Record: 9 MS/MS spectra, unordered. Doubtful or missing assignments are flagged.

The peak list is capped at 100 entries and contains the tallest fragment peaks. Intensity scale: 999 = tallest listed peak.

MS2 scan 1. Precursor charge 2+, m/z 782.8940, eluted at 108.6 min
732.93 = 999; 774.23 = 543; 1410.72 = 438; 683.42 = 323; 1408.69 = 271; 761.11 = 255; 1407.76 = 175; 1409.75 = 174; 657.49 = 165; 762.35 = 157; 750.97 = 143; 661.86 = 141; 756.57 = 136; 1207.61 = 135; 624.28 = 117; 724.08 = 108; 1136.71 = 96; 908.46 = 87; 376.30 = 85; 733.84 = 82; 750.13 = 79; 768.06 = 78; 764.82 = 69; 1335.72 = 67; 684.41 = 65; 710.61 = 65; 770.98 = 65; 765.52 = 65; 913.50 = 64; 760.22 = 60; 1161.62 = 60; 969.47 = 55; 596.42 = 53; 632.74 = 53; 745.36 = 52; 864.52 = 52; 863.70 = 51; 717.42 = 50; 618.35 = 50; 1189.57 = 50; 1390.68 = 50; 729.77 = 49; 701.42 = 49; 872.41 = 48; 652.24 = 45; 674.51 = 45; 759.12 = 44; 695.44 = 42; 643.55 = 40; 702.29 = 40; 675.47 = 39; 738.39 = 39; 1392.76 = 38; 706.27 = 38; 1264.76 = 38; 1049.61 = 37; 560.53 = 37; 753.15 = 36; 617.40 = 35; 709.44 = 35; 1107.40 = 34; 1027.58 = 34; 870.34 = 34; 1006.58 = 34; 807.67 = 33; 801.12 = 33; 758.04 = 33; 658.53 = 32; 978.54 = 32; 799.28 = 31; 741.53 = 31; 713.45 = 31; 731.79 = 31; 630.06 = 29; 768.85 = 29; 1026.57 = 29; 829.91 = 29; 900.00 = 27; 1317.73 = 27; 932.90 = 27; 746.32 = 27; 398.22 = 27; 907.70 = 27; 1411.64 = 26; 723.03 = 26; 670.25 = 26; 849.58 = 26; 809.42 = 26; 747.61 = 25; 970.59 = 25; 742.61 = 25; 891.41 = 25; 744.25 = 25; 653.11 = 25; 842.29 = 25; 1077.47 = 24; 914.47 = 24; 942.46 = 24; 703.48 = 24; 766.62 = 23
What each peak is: -
Suggested sequence: unassigned

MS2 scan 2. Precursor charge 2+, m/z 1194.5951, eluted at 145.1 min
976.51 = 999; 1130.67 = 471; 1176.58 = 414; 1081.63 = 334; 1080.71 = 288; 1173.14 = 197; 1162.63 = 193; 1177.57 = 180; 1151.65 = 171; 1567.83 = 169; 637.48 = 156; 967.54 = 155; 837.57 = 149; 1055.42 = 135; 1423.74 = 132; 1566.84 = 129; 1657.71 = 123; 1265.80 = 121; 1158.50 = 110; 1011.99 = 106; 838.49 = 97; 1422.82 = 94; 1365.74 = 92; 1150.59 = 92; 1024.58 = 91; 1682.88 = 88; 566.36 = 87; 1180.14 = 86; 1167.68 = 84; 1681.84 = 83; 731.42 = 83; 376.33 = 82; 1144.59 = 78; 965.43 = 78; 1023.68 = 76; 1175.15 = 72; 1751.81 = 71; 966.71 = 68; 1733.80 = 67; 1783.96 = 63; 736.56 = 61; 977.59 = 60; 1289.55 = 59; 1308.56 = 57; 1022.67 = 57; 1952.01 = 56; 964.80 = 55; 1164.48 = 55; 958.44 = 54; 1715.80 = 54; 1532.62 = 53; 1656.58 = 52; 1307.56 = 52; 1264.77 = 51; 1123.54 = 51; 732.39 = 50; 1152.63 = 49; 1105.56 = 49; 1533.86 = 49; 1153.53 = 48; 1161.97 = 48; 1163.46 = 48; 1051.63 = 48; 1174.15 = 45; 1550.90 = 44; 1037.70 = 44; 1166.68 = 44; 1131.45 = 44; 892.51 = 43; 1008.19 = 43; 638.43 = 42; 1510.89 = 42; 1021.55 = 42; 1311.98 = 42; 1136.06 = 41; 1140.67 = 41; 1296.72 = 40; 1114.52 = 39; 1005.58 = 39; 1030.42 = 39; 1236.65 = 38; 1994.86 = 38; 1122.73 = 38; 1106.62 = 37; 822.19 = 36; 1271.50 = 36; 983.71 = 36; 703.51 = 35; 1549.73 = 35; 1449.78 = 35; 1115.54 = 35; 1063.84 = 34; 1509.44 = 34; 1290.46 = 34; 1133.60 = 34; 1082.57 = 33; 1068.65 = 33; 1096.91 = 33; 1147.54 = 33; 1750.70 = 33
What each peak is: -
Suggested sequence: none found

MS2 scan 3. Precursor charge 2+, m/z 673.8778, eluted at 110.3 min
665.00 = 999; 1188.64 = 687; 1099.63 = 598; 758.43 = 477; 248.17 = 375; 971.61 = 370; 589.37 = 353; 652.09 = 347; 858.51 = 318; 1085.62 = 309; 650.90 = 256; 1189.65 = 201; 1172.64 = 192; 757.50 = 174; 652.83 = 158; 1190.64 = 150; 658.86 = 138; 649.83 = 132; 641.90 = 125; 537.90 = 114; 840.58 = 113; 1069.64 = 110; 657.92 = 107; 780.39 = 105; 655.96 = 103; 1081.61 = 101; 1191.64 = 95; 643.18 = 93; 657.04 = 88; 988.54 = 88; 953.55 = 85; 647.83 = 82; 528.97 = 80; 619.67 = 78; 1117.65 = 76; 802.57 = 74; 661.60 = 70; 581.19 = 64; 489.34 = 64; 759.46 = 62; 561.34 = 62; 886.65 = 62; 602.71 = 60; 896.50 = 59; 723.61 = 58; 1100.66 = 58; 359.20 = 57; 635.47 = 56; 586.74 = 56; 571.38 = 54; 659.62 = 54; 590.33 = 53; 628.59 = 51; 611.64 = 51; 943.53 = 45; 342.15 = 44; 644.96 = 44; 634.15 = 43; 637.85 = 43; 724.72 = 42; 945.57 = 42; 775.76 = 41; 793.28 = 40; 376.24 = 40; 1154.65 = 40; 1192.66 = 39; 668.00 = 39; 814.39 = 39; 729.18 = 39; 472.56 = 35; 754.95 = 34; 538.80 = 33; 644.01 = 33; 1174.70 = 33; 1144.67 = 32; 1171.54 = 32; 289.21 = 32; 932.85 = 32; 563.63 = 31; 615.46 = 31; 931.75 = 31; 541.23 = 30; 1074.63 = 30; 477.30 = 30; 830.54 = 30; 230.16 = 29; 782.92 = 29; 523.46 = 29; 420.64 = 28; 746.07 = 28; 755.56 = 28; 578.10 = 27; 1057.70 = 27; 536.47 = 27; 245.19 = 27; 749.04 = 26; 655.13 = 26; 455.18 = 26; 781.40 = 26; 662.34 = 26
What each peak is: b1 at 359.20; y4 at 489.34; b3-H2O at 541.23; p-H2O++ at 665.00; b5 at 757.50; b6-H2O at 840.58; b6 at 858.51; b7 at 945.57; y9 at 988.54; b9-H2O at 1154.65; b9 at 1172.64
Suggested sequence: (tmt)-EISPTTSNIR
Confidence: 70%
Other contenders: something else - 30%

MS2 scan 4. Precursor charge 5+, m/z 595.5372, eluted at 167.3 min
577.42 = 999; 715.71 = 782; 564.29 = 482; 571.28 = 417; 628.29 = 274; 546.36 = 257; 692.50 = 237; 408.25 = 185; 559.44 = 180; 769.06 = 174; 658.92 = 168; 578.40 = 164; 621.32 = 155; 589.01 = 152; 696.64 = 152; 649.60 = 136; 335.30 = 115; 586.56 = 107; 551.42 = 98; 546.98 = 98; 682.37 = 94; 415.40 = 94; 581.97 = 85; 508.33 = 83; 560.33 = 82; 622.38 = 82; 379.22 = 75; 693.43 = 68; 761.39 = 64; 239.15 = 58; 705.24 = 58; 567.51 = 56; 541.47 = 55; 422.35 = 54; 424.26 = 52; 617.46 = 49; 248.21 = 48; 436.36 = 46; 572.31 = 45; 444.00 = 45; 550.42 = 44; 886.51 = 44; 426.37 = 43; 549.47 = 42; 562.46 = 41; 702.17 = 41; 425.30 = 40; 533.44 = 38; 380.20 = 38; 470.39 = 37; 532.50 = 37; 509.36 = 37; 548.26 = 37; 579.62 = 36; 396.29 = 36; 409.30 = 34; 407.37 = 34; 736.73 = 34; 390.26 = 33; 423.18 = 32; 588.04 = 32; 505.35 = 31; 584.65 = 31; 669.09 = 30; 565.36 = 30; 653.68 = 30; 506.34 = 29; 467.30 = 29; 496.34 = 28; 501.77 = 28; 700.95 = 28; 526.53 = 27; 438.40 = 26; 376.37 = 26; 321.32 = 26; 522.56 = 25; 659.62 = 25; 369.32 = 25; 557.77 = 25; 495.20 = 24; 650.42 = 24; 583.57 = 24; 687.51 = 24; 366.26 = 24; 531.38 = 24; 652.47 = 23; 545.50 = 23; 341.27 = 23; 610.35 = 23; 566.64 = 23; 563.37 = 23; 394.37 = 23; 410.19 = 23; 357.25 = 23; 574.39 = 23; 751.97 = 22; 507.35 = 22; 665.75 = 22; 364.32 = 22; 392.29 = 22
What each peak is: -
Suggested sequence: none found

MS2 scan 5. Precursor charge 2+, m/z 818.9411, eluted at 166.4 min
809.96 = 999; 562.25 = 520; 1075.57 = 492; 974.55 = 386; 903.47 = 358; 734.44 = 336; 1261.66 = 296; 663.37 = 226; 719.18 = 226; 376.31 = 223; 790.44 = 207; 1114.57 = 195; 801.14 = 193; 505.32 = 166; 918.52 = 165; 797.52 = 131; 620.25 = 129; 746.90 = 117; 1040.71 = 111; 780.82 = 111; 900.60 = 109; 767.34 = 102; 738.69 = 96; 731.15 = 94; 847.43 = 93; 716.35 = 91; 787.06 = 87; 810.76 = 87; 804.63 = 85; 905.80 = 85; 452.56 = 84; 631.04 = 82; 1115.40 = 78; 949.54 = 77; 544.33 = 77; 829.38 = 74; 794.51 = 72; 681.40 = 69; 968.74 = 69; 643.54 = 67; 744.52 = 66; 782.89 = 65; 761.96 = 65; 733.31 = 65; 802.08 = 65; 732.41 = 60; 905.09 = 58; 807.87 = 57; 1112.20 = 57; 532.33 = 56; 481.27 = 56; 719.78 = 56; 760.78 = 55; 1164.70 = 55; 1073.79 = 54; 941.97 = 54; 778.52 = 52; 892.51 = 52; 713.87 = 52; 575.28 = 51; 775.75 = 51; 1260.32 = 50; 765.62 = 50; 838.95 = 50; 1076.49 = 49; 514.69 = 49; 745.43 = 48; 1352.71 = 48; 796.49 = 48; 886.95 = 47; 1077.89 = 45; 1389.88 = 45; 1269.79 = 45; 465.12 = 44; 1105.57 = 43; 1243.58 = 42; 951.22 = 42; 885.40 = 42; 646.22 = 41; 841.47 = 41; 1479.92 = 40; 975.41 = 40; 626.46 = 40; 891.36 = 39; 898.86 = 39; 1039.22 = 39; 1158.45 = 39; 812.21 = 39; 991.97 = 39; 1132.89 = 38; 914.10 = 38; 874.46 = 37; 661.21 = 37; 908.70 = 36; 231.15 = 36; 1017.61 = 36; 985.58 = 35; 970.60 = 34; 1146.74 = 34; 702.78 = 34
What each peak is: -
Suggested sequence: no confident match

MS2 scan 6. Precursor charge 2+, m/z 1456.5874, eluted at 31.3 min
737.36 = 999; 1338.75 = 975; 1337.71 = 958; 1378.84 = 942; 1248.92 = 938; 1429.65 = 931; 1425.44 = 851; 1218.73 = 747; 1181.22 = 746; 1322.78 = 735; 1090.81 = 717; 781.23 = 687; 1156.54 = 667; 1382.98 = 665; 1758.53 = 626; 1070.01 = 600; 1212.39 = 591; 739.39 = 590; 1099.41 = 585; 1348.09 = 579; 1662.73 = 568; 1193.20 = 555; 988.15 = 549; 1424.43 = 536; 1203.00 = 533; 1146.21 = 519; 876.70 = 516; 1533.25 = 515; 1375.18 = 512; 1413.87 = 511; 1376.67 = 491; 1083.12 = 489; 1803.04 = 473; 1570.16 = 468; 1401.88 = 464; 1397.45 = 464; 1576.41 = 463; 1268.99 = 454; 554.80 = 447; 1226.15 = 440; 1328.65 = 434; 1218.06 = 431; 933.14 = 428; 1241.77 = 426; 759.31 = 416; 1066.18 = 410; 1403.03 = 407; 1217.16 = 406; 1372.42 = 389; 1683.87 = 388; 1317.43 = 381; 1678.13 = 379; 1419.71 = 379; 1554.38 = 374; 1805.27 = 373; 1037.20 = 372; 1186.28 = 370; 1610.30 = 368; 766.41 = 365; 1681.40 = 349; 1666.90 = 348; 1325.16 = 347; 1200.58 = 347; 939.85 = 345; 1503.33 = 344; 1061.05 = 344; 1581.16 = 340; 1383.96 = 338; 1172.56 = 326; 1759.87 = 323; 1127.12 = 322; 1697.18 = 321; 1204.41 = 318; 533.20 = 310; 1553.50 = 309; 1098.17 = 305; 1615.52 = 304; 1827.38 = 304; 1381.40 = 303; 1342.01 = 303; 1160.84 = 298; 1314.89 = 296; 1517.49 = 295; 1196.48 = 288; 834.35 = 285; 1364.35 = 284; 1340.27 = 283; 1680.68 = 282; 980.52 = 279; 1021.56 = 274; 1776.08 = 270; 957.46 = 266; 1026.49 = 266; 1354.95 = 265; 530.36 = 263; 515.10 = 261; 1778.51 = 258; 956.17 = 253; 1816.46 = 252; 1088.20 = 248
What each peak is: -
Suggested sequence: unknown

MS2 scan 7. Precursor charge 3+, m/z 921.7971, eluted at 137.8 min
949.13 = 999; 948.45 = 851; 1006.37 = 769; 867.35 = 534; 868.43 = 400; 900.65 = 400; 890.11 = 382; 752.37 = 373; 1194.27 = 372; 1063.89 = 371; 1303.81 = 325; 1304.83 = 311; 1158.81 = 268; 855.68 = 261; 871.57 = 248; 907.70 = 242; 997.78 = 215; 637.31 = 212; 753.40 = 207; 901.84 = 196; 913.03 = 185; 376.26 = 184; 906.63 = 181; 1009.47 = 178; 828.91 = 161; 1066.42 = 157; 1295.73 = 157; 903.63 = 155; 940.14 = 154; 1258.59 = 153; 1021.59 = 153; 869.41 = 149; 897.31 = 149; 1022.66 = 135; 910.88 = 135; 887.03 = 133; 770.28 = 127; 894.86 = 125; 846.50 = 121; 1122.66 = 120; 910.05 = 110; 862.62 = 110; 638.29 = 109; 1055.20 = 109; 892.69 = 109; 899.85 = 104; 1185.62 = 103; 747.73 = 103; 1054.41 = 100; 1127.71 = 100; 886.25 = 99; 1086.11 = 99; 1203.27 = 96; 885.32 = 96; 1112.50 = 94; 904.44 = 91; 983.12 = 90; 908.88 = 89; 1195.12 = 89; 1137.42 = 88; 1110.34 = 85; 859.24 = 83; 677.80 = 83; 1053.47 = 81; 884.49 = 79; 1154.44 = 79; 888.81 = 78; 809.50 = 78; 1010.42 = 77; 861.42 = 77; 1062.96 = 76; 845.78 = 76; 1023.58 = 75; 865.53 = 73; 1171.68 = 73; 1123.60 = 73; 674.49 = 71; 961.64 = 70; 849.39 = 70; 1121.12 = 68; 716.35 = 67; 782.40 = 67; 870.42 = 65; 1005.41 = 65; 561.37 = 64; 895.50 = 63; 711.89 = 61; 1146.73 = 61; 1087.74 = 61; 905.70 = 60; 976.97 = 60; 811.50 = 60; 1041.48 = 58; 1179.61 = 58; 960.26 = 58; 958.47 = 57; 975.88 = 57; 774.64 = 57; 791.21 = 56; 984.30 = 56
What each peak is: -
Suggested sequence: unidentified

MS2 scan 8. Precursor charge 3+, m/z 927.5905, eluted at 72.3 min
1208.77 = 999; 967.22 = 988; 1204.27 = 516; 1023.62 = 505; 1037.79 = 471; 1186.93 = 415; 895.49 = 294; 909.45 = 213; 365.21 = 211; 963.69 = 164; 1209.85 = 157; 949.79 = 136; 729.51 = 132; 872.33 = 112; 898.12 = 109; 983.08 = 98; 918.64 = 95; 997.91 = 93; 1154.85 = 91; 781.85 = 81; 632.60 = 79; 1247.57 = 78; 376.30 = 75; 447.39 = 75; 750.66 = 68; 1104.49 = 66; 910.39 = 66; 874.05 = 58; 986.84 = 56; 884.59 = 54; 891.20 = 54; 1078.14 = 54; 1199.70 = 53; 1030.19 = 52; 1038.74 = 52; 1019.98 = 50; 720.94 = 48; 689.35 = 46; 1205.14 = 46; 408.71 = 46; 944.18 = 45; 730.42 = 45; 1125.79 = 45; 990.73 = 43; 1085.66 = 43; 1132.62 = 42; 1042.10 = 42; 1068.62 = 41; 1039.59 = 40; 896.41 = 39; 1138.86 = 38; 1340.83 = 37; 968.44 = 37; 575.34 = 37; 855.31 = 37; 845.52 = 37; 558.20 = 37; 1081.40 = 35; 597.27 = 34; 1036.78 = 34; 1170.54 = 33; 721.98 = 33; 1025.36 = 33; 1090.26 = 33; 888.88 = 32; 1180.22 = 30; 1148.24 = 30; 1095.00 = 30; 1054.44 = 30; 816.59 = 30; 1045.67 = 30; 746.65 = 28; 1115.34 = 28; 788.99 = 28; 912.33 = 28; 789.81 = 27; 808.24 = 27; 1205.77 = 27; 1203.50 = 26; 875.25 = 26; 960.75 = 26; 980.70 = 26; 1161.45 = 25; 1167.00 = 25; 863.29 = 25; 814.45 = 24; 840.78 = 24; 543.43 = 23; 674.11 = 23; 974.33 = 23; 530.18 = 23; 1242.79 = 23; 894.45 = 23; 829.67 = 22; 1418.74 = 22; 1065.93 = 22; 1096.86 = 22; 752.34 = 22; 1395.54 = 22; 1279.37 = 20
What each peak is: -
Suggested sequence: no reliable match

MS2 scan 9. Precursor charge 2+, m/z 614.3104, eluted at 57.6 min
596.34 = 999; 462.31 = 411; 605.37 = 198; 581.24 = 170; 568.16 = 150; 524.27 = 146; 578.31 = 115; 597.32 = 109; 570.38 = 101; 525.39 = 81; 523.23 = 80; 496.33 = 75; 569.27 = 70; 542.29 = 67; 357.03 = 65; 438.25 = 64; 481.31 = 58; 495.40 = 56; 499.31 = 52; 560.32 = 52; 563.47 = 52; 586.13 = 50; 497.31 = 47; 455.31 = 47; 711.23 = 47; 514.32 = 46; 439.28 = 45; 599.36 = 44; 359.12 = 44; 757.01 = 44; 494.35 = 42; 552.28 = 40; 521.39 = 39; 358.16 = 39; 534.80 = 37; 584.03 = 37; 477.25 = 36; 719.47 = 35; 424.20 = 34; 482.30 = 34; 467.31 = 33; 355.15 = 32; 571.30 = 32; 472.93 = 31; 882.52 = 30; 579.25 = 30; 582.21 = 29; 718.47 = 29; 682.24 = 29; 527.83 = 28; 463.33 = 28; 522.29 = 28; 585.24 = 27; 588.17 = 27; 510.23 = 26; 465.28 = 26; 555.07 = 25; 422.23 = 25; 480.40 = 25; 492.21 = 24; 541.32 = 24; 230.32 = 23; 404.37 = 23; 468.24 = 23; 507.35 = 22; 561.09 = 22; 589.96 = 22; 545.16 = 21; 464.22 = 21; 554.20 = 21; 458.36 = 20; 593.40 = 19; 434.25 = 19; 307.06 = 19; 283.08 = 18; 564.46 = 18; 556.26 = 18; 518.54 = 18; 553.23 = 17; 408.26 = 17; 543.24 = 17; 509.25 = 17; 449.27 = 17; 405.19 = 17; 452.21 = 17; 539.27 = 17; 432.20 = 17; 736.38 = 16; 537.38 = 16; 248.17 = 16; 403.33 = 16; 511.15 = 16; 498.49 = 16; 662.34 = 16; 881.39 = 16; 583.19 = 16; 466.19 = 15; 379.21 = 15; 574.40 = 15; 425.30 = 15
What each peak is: -
Suggested sequence: no peptide assigned

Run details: The origin of the sample is Mus musculus. Recorded for this sample: strain: NIH3T3; material: cell lysate; extract: biotinylated 20(S)-hydroxycholesterol probe pulldown; method: TMT6plex labelling, real-time search. Proteolysis was carried out with trypsin. Fragmented using CID. Fragment masses are of low resolution, good to about 0.5 m/z.